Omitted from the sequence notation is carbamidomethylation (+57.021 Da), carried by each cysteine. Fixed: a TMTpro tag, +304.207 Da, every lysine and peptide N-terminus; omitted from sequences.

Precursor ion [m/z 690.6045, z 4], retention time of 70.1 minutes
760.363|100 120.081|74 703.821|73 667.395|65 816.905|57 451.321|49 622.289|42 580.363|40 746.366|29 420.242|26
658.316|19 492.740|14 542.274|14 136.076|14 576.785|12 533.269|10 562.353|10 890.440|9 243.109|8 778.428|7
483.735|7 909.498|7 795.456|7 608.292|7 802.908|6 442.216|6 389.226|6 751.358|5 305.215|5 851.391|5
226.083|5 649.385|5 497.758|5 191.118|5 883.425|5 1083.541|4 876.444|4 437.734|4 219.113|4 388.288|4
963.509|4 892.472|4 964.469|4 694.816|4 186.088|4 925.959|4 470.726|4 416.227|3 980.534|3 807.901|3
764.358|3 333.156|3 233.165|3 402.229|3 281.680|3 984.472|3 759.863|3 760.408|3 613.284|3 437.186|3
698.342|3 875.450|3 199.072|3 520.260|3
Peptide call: DPNDHTVCYLLFANQSEK (very strong)
Modified residues: only the fixed ones | Precursor mass error: +0.3 ppm | Bond coverage: 15 of 17 | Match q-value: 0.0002 | Protein's organism: Mus musculus | Precursor neutral mass: 2758.389 Da
Assignments:
120.08 F immonium
136.08 Y immonium
186.09 internal AN
191.12 internal FA-CO
219.11 internal FA
243.11 internal NQ
281.68 y2-H2O^2+
305.22 whole tag
333.16 internal FAN
389.23 y4-H2O^2+
420.24 b1
437.19 internal CYL
442.22 b5^2+
451.32 y1
483.74 b6-H2O^2+
492.74 b6^2+
533.27 b7-H2O^2+
542.27 b7^2+
562.35 y2-H2O
580.36 y2
613.28 b8-H2O^2+
622.29 b8^2+
649.39 y3-H2O
667.40 y3
694.82 b9-H2O^2+
703.82 b9^2+
746.37 b4
751.36 b10-H2O^2+
760.36 b10^2+
778.43 y4-NH3
795.46 y4
807.90 b11-H2O^2+
816.91 b11^2+
883.43 b5
890.44 b12^2+
892.47 y5-NH3
909.50 y5
925.96 b13^2+
963.51 y6-NH3
980.53 y6
984.47 b6
1083.54 b7

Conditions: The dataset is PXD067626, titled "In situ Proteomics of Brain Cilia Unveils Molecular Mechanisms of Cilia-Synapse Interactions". The sample material stems from Mus musculus. Recorded for this sample: extract: streptavidin-enriched biotinylated proteins; fraction: fraction 6. The digest was prepared with trypsin. MS2 fragmentation method: HCD.